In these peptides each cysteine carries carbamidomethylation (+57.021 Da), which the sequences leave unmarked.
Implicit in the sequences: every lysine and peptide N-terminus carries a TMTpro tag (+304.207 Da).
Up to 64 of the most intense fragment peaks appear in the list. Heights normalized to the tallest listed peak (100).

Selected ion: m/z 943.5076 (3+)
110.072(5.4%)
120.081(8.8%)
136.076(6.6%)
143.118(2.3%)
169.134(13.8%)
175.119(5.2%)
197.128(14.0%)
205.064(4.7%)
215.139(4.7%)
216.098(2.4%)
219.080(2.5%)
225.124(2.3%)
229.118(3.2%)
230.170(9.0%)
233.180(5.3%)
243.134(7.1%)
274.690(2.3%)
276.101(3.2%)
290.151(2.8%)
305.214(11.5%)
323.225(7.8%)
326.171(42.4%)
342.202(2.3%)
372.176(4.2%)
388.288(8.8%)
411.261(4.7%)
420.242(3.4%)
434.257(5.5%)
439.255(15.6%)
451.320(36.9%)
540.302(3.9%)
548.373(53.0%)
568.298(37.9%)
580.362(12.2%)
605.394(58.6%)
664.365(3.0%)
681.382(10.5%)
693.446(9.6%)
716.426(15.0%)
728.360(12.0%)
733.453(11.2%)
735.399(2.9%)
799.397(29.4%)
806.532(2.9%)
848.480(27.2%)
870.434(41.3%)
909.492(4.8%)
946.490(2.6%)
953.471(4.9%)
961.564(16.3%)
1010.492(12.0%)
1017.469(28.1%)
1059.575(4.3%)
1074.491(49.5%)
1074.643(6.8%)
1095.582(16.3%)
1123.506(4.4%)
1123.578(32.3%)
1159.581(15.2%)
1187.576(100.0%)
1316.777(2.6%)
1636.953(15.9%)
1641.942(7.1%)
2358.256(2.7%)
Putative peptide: EM(ox)FAAM(ox)GIPVEIEILDQGPK
Certainty: 99%
Modifications: oxidation on M2 and oxidation on M6
Calculated monoisotopic mass: 2827.4997 Da
Matched intensity: 84%
Cleavages seen: 15 of 19
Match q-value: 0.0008
Protein match: Obscurin-like (LOC103049927, A0A9F5IZZ2)
Protein positions: 1381-1400
Species: Python bivittatus
Order taken from the database: M2-F3, P9-E11, I12-E13
Fragment ions:
m/z 1187.576: b8
m/z 605.394: y3
m/z 548.373: y2
m/z 1074.491: b7
m/z 326.171: internal PVE
m/z 870.434: b5
m/z 568.298: internal PVEIE
m/z 451.320: y1
m/z 1123.578: b8-CH4SO
m/z 799.397: b4
m/z 1017.469: b6
m/z 848.480: y5
m/z 961.564: y6
m/z 439.255: internal IPVE
m/z 1159.581: a8
m/z 716.426: y4-NH3
m/z 197.128: internal PV
m/z 169.134: internal PV-CO
m/z 1010.492: b7-CH4SO
m/z 728.360: b3
m/z 305.214: whole tag
m/z 733.453: y4
m/z 681.382: internal PVEIEI
m/z 120.081: imm F
m/z 243.134: internal EI
m/z 1641.942: y12
m/z 1074.643: y7
m/z 434.257: b1
m/z 953.471: b6-CH4SO
m/z 205.064: internal M(ox)G
m/z 215.139: internal EI-CO
m/z 372.176: internal EIE
m/z 276.101: internal AM(ox)G
m/z 229.118: internal VE
m/z 664.365: b3-CH4SO
m/z 735.399: b4-CH4SO
m/z 290.151: internal FAA
m/z 1316.777: y9
m/z 219.080: internal AM(ox)
m/z 225.124: internal EI-H2O
m/z 274.690: y2++
m/z 342.202: internal VEI

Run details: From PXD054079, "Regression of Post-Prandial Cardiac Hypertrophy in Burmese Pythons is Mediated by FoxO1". Source species: Python bivittatus. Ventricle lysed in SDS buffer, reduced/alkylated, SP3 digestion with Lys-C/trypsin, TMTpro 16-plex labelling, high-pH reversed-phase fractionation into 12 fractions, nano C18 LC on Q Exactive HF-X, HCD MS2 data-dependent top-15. Peptides were produced with trypsin as the protease. Instrument = Q Exactive HF-X. The peak lists were processed by MaxQuant, which moves fragments of known charge to their 1+ m/z.